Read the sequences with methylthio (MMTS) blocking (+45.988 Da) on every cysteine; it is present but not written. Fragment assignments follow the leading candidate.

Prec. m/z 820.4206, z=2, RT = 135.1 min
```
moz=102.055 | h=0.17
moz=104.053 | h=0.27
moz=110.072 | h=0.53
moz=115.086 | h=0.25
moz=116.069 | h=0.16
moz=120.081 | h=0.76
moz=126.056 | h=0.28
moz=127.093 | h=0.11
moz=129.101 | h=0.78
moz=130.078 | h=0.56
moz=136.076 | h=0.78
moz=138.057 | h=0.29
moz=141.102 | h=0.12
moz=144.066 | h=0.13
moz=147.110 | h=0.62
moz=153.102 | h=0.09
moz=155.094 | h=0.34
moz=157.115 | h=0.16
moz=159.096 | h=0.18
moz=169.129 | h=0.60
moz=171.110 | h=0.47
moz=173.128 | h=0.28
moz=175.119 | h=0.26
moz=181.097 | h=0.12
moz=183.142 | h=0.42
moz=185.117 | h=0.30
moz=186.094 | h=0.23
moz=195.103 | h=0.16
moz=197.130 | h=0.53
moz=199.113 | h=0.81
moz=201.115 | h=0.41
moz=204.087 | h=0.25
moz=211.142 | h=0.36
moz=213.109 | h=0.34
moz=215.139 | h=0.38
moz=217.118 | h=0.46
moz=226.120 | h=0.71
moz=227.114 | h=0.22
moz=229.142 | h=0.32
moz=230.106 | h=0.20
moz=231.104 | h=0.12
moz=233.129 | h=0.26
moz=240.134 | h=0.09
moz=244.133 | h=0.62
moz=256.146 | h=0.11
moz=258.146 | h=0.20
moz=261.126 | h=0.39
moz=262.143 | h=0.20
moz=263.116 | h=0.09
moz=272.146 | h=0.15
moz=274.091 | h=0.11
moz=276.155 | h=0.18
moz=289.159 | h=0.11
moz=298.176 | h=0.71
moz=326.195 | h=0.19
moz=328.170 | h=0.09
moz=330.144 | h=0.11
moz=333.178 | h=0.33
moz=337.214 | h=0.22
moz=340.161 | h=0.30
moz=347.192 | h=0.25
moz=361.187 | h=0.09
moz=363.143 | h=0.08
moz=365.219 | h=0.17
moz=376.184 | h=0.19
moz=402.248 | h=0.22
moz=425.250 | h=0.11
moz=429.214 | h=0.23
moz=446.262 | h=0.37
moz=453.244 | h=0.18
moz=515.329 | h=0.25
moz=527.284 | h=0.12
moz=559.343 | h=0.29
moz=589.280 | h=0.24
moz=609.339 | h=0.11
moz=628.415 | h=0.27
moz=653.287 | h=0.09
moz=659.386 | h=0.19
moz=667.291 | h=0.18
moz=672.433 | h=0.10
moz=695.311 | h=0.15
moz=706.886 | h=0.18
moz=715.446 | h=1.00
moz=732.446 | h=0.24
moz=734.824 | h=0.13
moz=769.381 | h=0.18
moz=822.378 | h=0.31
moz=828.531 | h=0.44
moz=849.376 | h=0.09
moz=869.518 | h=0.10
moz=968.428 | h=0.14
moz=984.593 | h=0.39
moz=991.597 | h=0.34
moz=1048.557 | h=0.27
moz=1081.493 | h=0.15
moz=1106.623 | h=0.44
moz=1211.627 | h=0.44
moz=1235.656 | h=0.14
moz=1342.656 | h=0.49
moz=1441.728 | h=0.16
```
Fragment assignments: 104.053 = Imm-M; 120.081 = Imm-F; 129.101 = y1-H2O; 136.076 = Imm-Y; 147.110 = y1; 171.110 = a2; 181.097 = b2-H2O; 244.133 = y2-H2O; 262.143 = y2; 298.176 = b3; 328.170 = int PVM; 333.178 = y3; 376.184 = int DFI; 429.214 = b4; 446.262 = y4; 559.343 = y5; 672.433 = y6; 968.428 = b8; 1048.557 = y9; 1081.493 = b9; 1211.627 = y10; 1342.656 = y11; 1441.728 = y12
Potential peptides:
1. TPVMYNDFIIIADK, secure
Modified residues: none
Monoisotopic mass: 1638.8327 Da
Precursor mass error: -3.7 ppm
Explained intensity: 30%
Cleavages seen: 10 of 13
Species: Campylobacter jejuni
Measured neutral mass: 1638.827 Da
Residues the ladder does not order: T1-P2, N6-F8

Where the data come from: The sample comes from Campylobacter jejuni subsp. jejuni 81116. Recorded for this sample: strain: 81116; genome: CP000814; material: cells; extract: periplasmic proteins (osmotic shock, TCA precipitation); medium: BHI with 5% fetal bovine serum; time: 16-18 h; setting: microaerobic, 37 °C. Protease for the digest: trypsin. Recorded on Q Exactive.